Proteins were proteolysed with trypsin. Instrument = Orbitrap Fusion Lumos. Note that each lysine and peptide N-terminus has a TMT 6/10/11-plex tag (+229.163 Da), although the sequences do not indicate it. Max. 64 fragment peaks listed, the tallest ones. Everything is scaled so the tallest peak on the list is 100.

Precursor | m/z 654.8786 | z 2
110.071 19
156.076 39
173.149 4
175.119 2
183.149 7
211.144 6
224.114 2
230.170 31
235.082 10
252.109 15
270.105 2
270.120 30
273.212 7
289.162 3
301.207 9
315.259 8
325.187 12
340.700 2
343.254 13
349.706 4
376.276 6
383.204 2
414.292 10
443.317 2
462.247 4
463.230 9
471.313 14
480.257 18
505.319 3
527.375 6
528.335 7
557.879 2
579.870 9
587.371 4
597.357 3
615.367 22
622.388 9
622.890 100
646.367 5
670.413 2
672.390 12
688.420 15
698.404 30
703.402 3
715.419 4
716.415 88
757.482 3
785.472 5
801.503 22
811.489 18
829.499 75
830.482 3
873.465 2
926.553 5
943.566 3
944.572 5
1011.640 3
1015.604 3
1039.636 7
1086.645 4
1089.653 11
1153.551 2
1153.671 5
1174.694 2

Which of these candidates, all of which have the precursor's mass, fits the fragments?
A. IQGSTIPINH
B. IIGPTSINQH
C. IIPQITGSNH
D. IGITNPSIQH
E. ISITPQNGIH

A: IQGSTIPINH.

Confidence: confident
Peak identities: 110.071 H immonium, 156.076 y1, 183.149 IP-CO internal, 211.144 IP internal, 230.170 cleaved tag, 252.109 y2-H2O, 270.120 y2, 315.259 a1, 325.187 PIN internal, 343.254 b1, 383.204 y3, 443.317 a2, 462.247 y4-H2O, 463.230 y4-NH3, 471.313 b2, 480.257 y4, 528.335 b3, 587.371 a4, 597.357 b4-H2O, 615.367 b4, 646.367 prec-NH3++, 688.420 a5, 698.404 b5-H2O, 716.415 b5, 801.503 a6, 811.489 b6-H2O, 829.499 b6, 926.553 b7, 1011.640 a8, 1039.636 b8, 1153.671 b9